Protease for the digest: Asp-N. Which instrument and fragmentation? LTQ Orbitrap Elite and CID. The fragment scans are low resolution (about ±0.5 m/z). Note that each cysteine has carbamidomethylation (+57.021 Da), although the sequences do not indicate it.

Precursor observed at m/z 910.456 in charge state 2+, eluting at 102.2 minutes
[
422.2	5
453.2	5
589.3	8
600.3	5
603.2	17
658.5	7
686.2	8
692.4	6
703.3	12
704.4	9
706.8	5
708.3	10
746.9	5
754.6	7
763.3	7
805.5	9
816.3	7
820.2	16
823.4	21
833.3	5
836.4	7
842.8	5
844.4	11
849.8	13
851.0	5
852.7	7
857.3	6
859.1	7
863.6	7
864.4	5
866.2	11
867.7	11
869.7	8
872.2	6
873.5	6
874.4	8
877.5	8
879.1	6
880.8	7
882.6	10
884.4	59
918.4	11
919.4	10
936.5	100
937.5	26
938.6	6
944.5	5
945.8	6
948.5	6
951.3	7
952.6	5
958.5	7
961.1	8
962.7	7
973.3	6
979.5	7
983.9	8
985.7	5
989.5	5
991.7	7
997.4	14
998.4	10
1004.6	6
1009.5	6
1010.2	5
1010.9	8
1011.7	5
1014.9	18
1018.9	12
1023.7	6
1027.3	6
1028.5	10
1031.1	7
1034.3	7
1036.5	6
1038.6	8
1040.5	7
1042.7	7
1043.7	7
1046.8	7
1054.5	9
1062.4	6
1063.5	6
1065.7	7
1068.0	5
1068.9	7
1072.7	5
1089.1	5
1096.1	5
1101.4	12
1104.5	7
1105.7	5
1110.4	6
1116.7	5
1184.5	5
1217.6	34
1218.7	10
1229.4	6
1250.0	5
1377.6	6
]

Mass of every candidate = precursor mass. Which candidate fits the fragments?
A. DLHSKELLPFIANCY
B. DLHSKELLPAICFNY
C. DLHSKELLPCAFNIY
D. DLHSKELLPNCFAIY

The answer is B.

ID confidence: 0.99
Peak annotations: 603.2 y(4); 884.4 y(7); 997.4 y(8); 1110.4 y(9); 453.2 b(4); 823.4 b(7); 936.5 b(8); 1104.5 b(10); 1217.6 b(11); 1377.6 b(12); 692.4 b(6)-H2O; 918.4 b(8)-H2O; 937.5 b(8) isotope; 998.4 y(8) isotope; 1105.7 b(10) isotope; 1218.7 b(11) isotope